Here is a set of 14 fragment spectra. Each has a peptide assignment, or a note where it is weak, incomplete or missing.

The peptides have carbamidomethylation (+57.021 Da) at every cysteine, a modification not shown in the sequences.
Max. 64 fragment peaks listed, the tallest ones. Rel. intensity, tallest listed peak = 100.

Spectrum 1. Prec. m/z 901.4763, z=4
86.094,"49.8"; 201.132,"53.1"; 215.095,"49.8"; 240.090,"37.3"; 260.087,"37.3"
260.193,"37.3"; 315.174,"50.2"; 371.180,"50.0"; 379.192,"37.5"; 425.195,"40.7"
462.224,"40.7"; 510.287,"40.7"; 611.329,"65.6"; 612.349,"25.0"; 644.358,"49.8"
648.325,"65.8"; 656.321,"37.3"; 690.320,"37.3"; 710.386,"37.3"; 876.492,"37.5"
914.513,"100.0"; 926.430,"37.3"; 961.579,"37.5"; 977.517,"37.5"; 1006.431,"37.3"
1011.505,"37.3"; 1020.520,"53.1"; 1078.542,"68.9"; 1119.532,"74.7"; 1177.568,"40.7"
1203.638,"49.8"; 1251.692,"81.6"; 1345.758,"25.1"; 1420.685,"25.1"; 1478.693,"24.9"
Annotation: 462.224 y4, 648.325 y6, 1177.568 y11, 977.517 y18++, 1251.692 y24++
Best hit: [Acetyl]-ATLSLTVNSGDPPLGALLAVEHVKDDVSISVEEGK
Confidence: tentative, 60%

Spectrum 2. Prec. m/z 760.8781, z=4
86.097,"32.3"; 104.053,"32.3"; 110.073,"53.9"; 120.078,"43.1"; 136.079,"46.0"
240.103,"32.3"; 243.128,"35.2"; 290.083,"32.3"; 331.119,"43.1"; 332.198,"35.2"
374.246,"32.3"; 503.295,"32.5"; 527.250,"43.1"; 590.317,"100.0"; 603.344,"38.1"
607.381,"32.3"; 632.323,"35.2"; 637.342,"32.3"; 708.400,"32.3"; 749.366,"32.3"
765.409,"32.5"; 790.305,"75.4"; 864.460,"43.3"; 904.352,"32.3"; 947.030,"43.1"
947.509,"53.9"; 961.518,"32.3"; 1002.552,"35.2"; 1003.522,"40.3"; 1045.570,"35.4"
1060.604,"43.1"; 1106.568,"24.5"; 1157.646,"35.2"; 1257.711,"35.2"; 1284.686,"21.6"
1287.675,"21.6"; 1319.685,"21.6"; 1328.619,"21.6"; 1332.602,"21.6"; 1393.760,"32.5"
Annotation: 374.246 y3, 590.317 y5, 1157.646 y10, 1393.760 y12, 947.030 y17++, 1060.604 y19++, 790.305 b7, 1002.552 y18-NH3++, 86.097 immonium L/I, 104.053 immonium M, 110.073 immonium H
Best hit: SCEELGNMVQELSGLHVLVNQLSENLK
Confidence: good, 90%
Mods: only the fixed ones
Share of listed intensity explained: 34%
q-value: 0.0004
Protein's organism: Homo sapiens

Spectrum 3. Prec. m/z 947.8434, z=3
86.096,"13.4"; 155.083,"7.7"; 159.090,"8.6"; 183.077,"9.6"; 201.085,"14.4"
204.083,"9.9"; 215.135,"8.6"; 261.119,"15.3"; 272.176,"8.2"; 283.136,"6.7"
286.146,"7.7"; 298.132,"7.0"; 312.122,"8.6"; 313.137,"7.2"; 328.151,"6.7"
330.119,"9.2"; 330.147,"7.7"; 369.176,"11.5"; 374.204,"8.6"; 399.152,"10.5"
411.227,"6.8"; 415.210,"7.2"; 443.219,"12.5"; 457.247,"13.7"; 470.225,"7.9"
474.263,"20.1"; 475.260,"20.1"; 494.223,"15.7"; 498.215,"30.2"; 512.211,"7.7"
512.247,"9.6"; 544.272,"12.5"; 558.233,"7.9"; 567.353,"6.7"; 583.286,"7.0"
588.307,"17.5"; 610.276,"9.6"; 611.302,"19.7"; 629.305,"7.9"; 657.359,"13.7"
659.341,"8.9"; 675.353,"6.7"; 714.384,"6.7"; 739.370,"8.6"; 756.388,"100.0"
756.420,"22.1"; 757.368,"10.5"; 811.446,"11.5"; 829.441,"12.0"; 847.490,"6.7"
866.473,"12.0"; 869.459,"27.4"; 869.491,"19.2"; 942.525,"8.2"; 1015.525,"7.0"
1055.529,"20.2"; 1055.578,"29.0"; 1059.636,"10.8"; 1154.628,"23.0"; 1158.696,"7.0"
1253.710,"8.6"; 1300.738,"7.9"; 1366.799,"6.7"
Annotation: 474.263 y4, 588.307 y5, 659.341 y6, 756.388 y7, 869.459 y8, 1055.578 y9, 1154.628 y10, 1253.710 y11, 1366.799 y12, 201.085 b2, 443.219 b4, 629.305 b6, 286.146 y5-NH3++, 739.370 y7-NH3, 183.077 b2-H2O, 312.122 b3-H2O, 512.247 b5-H2O, 611.302 b6-H2O, 328.151 internal PTE, 475.260 internal PYLT, 86.096 immonium L/I, 159.090 immonium W
Best hit: EAEISVPYLTSITALVVWLPANPTEK
Confidence: good, 90%
Mods: none
Share of listed intensity explained: 47%
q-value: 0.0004
Protein's organism: Homo sapiens

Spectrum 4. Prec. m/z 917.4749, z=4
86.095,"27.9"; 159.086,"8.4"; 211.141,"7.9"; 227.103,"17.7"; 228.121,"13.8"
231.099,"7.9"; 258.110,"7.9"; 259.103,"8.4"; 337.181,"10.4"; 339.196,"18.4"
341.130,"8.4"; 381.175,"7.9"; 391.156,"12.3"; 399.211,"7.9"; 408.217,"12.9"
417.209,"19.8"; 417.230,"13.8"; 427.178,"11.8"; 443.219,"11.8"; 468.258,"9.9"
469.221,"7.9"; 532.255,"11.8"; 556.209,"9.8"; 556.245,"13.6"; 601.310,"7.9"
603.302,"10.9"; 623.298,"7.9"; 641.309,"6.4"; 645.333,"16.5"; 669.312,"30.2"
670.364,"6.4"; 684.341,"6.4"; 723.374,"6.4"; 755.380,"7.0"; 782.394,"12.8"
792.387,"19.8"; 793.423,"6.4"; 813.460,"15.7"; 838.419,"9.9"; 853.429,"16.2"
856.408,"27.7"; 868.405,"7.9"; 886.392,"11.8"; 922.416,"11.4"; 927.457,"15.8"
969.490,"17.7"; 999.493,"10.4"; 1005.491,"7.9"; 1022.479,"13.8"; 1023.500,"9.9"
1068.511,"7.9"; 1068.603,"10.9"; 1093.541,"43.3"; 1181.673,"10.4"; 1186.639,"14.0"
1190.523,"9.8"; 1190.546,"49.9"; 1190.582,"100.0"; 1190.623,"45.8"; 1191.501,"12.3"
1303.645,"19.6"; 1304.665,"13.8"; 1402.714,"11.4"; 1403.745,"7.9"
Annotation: 532.255 y4, 645.333 y5, 792.387 y6, 1022.479 y8, 1093.541 y9, 1190.582 y10, 1303.645 y11, 1402.714 y12, 399.211 y3-H2O, 258.110 y4-NH3++, 723.374 b8-H2O, 391.156 internal QFD, 427.178 internal PEAE, 86.095 immonium L/I
Best hit: ATASLPEAEELIAPGTPIQFDIVLPATEFLDQNR
Confidence: tentative, 60%

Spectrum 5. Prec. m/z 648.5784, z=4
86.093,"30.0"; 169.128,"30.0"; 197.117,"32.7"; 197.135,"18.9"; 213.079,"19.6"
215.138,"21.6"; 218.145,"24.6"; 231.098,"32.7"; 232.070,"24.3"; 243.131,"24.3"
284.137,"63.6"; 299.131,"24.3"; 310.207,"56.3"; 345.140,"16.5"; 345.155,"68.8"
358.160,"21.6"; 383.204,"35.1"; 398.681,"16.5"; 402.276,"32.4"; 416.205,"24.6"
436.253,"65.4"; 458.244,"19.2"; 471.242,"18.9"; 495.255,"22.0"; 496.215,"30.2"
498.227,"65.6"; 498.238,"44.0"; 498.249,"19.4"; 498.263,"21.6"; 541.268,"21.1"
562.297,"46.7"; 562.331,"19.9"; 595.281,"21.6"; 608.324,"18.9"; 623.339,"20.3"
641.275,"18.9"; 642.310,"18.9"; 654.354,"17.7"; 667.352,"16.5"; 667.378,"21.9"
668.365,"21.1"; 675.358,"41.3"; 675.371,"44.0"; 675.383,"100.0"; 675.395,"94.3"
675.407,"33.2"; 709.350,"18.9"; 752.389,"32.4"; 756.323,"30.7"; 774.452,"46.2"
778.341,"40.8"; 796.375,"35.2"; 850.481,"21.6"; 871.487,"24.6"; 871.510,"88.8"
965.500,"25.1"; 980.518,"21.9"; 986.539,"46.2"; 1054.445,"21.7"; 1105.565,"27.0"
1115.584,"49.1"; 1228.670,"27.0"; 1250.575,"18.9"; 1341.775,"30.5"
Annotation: 402.276 y4, 562.297 y5, 675.383 y6, 774.452 y7, 871.510 y8, 436.253 y8++, 986.539 y9, 1115.584 y10, 1228.670 y11, 756.323 b6, 1054.445 b9, 1250.575 b11, 231.098 a2, 358.160 internal LED, 458.244 internal LCAL, 495.255 internal PNSPV, 498.238 internal PWVD
Best hit: EEPWVDPNSPVLLEDPVLCALAK
Confidence: firm, 99%
Mods: only the fixed ones
Share of listed intensity explained: 34%
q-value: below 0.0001

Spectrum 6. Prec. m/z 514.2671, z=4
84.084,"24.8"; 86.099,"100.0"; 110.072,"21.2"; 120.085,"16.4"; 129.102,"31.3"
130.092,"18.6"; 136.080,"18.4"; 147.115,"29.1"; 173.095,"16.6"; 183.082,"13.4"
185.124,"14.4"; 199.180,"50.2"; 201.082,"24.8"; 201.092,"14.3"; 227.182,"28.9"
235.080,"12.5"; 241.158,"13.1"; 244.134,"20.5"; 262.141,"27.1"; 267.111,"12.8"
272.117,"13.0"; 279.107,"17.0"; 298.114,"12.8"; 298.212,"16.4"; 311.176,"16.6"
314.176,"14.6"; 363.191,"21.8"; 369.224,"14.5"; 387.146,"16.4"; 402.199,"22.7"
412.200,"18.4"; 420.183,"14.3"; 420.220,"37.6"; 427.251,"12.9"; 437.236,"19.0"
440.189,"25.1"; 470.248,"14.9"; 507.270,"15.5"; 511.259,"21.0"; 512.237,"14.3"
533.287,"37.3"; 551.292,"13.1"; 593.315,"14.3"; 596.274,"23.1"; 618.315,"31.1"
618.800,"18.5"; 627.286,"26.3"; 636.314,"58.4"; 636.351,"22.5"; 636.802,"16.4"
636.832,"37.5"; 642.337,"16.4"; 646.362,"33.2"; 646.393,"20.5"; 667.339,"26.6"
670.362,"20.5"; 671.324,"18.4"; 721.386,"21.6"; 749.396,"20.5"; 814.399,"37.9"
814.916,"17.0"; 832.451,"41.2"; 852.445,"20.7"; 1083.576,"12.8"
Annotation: 147.115 y1, 262.141 y2, 363.191 y3, 533.287 y5, 832.451 y7, 1083.576 y9, 636.314 y11++, 721.386 y13++, 814.399 y15++, 298.212 b3, 427.251 b4, 129.102 y1-H2O, 244.134 y2-H2O, 173.095 y3-H2O++, 402.199 y4-H2O, 852.445 b9-H2O, 199.180 a2, 440.189 internal STNH, 86.099 immonium L/I, 110.072 immonium H
Best hit: ILAEADGLSTNHWLIGTDK
Confidence: firm, 99%
Mods: none
Share of listed intensity explained: 42%
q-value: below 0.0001
Protein's organism: Homo sapiens

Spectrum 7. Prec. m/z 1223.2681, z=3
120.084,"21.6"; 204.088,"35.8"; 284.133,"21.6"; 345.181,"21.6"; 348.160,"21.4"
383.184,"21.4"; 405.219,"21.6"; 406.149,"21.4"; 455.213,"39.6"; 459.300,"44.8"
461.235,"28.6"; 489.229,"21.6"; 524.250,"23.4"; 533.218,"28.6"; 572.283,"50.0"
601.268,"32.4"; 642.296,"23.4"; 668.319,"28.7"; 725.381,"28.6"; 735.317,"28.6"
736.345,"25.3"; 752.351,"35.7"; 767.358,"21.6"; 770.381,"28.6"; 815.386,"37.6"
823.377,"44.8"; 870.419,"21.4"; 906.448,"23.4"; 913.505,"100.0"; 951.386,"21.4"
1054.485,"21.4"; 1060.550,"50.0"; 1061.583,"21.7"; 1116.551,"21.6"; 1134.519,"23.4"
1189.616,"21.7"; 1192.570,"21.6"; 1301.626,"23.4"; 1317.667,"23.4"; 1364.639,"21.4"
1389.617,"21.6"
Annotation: 459.300 y4, 913.505 y8, 1060.550 y9, 1189.616 y10, 1317.667 y11, 770.381 b6, 489.229 b4-NH3, 752.351 b6-H2O, 405.219 internal YQL, 455.213 internal PDLE, 823.377 internal PWVYNY, 120.084 immonium F
Best hit: QLTYTYPWVYNYQLEGIFAQEFPDLENVVK
Confidence: tentative, 60%

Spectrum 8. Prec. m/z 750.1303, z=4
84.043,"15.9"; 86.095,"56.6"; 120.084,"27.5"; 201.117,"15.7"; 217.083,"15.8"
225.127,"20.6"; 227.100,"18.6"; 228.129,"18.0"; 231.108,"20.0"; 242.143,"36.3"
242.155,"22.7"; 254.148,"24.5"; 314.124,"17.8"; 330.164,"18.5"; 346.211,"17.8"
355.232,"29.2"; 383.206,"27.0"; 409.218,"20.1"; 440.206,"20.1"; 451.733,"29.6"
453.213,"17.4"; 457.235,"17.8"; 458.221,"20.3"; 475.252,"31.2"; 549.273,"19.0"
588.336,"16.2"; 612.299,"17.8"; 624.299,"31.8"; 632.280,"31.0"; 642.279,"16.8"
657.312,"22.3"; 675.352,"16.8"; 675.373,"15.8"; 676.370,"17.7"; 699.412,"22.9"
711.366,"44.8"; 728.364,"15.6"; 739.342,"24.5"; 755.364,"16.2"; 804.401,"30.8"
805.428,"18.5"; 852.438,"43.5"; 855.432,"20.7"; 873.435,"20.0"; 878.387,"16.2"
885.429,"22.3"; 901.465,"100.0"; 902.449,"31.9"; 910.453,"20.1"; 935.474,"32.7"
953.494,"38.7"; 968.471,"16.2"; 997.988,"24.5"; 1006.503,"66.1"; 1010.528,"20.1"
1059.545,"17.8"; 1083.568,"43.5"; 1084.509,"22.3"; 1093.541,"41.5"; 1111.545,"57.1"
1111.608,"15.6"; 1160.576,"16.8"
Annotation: 346.211 y3, 475.252 y4, 588.336 y5, 675.373 y6, 804.401 y7, 901.465 y8, 1059.545 y10, 1160.576 y11, 1006.503 y18++, 355.232 b3, 873.435 b9, 1083.568 b11, 457.235 y4-H2O, 458.221 y4-NH3, 997.988 y18-NH3++, 225.127 b2-NH3, 711.366 b7-H2O, 855.432 b9-H2O, 330.164 internal ESI, 383.206 internal PER, 84.043 immonium E-H2O, 86.095 immonium L/I
Best hit: IQIASESSGIPERPCVLTGTPESIEQAK
Confidence: good, 90%
Mods: only the fixed ones
Share of listed intensity explained: 41%
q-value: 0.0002
Protein's organism: Homo sapiens

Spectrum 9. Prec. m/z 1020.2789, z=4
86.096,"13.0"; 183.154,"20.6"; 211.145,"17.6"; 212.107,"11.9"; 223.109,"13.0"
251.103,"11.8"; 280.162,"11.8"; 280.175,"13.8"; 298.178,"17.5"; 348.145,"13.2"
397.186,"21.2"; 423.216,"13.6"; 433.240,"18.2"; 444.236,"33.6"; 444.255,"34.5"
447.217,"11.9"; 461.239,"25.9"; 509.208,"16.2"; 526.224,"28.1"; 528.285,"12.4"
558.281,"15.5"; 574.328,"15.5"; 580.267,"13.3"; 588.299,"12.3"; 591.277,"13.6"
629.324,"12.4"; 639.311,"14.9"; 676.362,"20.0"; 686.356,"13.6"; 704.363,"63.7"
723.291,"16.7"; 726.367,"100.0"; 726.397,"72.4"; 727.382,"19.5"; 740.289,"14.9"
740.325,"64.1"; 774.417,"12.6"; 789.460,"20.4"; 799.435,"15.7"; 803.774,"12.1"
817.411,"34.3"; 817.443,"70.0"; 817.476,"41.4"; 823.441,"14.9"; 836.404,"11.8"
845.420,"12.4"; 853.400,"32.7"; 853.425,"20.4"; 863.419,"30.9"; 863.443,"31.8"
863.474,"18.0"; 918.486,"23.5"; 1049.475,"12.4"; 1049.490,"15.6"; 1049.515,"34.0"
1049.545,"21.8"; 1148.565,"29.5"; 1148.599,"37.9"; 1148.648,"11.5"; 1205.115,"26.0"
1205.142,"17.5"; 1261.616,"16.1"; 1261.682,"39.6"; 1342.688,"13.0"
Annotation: 558.281 y5, 629.324 y6, 726.367 y7, 863.443 y8, 1049.515 y9, 1148.599 y10, 1261.682 y11, 918.486 y17++, 1205.142 y22++, 803.774 y22+++, 591.277 b5, 704.363 b6, 817.443 b7, 1342.688 b12, 845.420 y8-H2O, 423.216 y8-H2O++, 686.356 b6-H2O, 799.435 b7-H2O, 676.362 a6, 298.178 internal PIS, 461.239 internal AEFI, 526.224 internal PNGQE, 86.096 immonium L/I
Best hit: DKAEFILPNGQEVDLPISYLTSVSSLIVWHPANPAEK
Confidence: good, 90%
Mods: none
Share of listed intensity explained: 42%
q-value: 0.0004
Protein's organism: Homo sapiens

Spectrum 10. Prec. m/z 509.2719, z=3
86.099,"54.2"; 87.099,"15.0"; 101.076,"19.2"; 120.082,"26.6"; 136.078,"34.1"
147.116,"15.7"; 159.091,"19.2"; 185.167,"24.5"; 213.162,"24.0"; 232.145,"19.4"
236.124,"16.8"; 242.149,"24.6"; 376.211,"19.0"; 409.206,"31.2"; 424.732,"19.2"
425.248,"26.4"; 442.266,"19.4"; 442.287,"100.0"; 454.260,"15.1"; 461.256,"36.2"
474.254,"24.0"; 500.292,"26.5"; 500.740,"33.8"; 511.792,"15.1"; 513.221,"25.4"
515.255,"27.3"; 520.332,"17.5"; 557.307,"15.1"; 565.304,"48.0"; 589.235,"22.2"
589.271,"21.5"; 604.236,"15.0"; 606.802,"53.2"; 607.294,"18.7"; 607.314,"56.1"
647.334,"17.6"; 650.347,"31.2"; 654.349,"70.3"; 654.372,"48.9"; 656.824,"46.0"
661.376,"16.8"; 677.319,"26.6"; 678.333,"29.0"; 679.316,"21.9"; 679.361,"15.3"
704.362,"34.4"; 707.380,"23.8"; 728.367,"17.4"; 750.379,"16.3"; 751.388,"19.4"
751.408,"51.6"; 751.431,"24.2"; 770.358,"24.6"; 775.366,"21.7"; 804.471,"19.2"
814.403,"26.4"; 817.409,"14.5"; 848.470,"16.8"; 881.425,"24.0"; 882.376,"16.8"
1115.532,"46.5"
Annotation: 557.307 y5, 654.349 y6, 751.408 y7, 376.211 y7++, 848.470 y8, 424.732 y8++, 515.255 b4, 678.333 b5, 775.366 b6, 425.248 y4-NH3, 86.099 immonium L/I, 136.078 immonium Y
Best hit: LLQCYPPPDPAVR
Confidence: good, 90%
Mods: only the fixed ones
Share of listed intensity explained: 23%
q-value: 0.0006
Protein's organism: Homo sapiens

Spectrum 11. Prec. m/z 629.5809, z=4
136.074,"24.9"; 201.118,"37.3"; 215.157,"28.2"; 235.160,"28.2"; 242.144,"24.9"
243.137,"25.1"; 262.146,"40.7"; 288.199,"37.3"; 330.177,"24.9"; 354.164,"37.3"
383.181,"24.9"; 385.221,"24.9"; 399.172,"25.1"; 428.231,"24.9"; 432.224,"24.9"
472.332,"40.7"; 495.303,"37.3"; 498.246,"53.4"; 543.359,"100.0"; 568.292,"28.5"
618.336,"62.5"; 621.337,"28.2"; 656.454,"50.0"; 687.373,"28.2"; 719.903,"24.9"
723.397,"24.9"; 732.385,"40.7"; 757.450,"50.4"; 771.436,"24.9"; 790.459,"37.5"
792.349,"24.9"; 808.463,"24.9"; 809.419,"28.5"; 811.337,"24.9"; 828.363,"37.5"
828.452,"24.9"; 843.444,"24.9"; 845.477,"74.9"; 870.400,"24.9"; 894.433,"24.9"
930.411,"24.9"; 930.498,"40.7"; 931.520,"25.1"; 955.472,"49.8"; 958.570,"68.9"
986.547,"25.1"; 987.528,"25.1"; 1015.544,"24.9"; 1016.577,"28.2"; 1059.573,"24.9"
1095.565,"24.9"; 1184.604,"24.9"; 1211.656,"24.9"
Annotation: 288.199 y2, 472.332 y4, 543.359 y5, 656.454 y6, 958.570 y9, 955.472 b10, 930.498 y17-H2O++, 987.528 y18-NH3++, 1015.544 y19-H2O++
Best hit: GALPEGITSELECVTNSTLAAIIR
Confidence: good, 90%
Mods: only the fixed ones
Share of listed intensity explained: 24%
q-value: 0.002
Protein's organism: Homo sapiens

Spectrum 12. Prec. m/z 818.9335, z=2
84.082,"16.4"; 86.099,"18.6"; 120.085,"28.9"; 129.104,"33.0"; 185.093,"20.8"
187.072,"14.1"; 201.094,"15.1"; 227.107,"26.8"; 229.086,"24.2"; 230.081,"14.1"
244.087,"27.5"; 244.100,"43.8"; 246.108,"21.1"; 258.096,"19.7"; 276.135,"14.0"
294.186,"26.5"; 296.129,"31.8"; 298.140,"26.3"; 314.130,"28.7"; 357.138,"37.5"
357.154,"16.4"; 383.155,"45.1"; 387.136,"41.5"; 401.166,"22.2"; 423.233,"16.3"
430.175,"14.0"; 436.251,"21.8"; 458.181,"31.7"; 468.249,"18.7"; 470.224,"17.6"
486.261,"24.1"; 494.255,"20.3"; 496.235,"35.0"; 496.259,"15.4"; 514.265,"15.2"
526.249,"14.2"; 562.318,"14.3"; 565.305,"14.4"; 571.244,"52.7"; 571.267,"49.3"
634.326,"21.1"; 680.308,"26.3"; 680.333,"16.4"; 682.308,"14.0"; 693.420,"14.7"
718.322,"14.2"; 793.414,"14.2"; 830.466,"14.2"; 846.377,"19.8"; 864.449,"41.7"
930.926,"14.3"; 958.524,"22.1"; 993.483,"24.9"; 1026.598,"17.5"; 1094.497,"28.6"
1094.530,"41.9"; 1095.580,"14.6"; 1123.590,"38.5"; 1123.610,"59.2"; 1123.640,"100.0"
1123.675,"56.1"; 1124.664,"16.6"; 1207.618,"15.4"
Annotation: 1026.598 y10, 1123.640 y11, 562.318 y11++, 185.093 b2, 314.130 b3, 401.166 b4, 129.104 y1-H2O, 296.129 b3-H2O, 383.155 b4-H2O, 496.235 b5-H2O, 526.249 internal PALED, 84.082 immonium K-NH3, 86.099 immonium L/I
Best hit: SPESLPGPALEDIAIK
Confidence: good, 90%
Mods: none
Share of listed intensity explained: 24%
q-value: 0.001
Protein's organism: Homo sapiens

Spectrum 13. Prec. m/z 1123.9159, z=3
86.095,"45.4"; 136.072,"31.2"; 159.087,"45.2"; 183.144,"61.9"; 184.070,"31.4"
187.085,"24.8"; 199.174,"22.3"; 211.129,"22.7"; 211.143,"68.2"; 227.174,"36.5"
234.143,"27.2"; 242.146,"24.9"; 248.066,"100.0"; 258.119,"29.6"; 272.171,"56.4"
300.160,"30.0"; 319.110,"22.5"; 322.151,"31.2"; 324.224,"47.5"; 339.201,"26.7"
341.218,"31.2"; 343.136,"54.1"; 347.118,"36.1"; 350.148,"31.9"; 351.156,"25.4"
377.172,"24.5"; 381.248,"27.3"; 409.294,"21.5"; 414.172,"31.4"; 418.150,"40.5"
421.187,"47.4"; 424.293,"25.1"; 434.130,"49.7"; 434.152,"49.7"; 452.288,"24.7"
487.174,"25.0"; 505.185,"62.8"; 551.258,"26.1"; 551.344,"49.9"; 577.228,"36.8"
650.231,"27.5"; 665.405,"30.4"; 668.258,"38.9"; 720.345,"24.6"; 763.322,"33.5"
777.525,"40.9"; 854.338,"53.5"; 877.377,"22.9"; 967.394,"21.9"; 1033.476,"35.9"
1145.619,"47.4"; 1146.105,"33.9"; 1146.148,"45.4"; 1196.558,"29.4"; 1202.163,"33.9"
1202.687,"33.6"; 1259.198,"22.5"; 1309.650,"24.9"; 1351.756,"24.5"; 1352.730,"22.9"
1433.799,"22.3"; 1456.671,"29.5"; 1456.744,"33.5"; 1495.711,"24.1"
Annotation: 234.143 y2, 551.258 y5, 877.377 y7, 1033.476 y8, 1196.558 y9, 1309.650 y10, 1145.619 y20++, 1202.163 y21++, 1351.756 y23++, 248.066 b2, 434.152 b3, 505.185 b4, 668.258 b5, 854.338 b6, 967.394 b7, 720.345 y11-NH3++, 1495.711 y12-H2O, 487.174 b4-H2O, 650.231 b5-H2O, 324.224 internal ILP, 341.218 internal IGAV, 381.248 internal PIIG, 418.150 internal CWA, 421.187 internal WAY, 86.095 immonium L/I
Best hit: SCWAYWILPIIGAVLLGFLYRYYTSESK
Confidence: good, 90%
Mods: only the fixed ones
Share of listed intensity explained: 41%
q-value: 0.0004
Protein's organism: Homo sapiens

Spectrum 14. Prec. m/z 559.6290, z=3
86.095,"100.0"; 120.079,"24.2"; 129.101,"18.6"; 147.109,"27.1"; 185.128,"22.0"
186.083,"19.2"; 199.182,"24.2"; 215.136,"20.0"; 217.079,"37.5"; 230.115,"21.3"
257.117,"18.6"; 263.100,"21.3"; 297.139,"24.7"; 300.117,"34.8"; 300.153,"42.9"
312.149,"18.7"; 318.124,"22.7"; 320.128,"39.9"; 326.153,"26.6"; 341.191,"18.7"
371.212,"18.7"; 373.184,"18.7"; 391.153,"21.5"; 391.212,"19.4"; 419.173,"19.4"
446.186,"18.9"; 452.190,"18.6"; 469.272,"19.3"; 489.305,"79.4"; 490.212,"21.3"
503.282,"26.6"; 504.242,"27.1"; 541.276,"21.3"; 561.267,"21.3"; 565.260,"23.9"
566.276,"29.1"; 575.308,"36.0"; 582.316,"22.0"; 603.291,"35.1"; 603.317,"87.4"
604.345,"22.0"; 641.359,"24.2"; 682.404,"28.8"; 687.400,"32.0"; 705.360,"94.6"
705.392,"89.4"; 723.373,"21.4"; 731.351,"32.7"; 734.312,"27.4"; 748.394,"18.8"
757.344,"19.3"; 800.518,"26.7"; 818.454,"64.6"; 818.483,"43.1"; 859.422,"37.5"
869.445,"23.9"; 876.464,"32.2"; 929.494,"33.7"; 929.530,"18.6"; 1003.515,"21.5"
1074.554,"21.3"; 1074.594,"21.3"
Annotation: 147.109 y1, 489.305 y4, 818.454 y7, 1074.594 y10, 185.128 b2, 300.153 b3, 504.242 b5, 603.317 b6, 859.422 b9, 129.101 y1-H2O, 929.494 y8-NH3, 446.186 internal TDTQ, 86.095 immonium L/I, 120.079 immonium F
Best hit: LADFGVAGQLTDTQIK
Confidence: good, 90%
Mods: none
Share of listed intensity explained: 31%
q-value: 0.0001

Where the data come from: The sample under study is from Homo sapiens. Deep one-shot shotgun proteome profiling of an adult human dermal fibroblast cell line using a two-meter monolithic silica C18 capillary column without prefractionation. Triplicate measurements were merged to build a customised protein database for a project on iPS cells. Peptides were generated by digestion with trypsin. Instrument used: TripleTOF 5600.